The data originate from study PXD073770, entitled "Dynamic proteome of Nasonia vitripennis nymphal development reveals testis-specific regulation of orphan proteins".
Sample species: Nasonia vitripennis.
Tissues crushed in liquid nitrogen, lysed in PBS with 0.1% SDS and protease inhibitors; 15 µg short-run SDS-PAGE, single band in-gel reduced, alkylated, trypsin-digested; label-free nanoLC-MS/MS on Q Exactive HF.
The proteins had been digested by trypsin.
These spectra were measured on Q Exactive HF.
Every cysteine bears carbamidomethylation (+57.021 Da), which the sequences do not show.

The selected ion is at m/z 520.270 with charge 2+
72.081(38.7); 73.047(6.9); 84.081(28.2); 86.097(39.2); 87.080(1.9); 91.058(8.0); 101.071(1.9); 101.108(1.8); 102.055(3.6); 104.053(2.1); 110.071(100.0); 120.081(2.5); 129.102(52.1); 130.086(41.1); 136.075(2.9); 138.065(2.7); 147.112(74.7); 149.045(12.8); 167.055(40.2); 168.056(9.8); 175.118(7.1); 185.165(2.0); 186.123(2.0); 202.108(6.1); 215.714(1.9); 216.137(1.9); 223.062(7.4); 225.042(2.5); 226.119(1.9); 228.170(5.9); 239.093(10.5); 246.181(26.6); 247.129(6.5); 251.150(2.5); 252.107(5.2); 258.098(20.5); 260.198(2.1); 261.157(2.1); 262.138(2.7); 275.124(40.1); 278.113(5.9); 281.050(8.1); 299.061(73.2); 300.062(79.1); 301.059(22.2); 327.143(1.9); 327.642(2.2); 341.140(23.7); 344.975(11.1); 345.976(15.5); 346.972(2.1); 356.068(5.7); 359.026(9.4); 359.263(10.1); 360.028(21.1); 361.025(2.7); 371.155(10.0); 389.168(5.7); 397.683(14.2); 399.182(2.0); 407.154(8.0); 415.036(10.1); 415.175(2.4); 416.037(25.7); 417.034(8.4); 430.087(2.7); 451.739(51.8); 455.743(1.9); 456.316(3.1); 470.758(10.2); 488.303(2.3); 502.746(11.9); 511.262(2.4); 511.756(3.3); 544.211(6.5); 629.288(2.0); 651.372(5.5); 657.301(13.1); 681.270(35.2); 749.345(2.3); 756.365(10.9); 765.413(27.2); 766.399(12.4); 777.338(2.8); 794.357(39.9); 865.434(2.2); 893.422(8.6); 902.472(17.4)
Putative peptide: HHNYELVK
P(correct): 99%
Next best: none
Modifications: none
Molecular formula: C47H70N14O13
Theoretical neutral mass: 1038.5247 Da
Matched intensity: 59%
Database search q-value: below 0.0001
From protein: Uncharacterized protein (A0A7M7G0T6)
Protein positions: 328-335
Taxon: Nasonia vitripennis
Measured neutral mass: 1038.525 Da
Stretches of unproven order: none
Fragment matches: 72.081 is imm(V), 84.081 is imm(K-NH3), 86.097 is imm(L/I), 101.108 is imm(K), 102.055 is imm(E), 110.071 is imm(H), 129.102 is y1-H2O, 130.086 is y1-NH3, 136.075 is imm(Y), 147.112 is y1, 228.170 is y2-H2O, 246.181 is y2, 247.129 is a2, 252.107 is HN internal, 275.124 is b2, 278.113 is NY internal, 341.140 is b5++, 359.263 is y3, 371.155 is b3-H2O, 389.168 is b3, 397.683 is b6++, 407.154 is NYE internal, 415.175 is HNY internal, 451.739 is y7++, 488.303 is y4, 511.262 is prec-H2O++, 511.756 is prec-NH3++, 544.211 is HNYE internal, 651.372 is y5, 681.270 is b5, 765.413 is y6, 777.338 is b6-NH3, 794.357 is b6, 865.434 is a7, 893.422 is b7, 902.472 is y7